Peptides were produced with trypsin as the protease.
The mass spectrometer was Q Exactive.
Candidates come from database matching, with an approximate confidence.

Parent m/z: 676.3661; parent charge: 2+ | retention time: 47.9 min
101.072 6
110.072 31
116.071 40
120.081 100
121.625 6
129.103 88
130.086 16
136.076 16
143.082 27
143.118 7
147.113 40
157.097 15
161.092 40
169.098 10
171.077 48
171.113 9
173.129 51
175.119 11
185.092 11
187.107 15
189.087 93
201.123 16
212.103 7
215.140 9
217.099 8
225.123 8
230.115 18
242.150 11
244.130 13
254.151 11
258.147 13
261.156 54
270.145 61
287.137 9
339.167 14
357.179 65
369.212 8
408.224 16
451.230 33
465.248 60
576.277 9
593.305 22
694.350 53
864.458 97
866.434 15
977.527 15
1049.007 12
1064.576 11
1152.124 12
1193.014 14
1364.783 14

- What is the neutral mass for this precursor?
  The m/z less the proton mass (1.00728), all multiplied by 2, is 1350.718 Da.

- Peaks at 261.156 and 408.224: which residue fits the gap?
  The separation is 147.068, consistent with phenylalanine (F) at residue mass 147.068.

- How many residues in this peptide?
  Residue count: 13.

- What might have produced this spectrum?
  STVSIGLTQGFNK (0.99)

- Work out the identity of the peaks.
  imm Q 101.072, imm F 120.081, y1-18 129.103, y1-17 130.086, internal-IG-28 143.118, y1 147.113, a2 161.092, internal-VS-18 169.098, b2-18 171.077, internal-IG 171.113, internal-TV-28 173.129, internal-VS 187.107, b2 189.087, internal-TV 201.123, internal-TQ-18 212.103, internal-LT 215.140, internal-TQ 230.115, y2-17 244.130, internal-SIG 258.147, y2 261.156, b3-18 270.145, internal-TQG 287.137, y6-17^2 339.167, b4-18 357.179, y3 408.224, y4 465.248, y5-17 576.277, y5 593.305, y6 694.350, y8 864.458, y10 1064.576

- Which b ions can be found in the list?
  b2.

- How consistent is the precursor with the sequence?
  Theory gives m/z 676.3644; the error is then +2.5 ppm.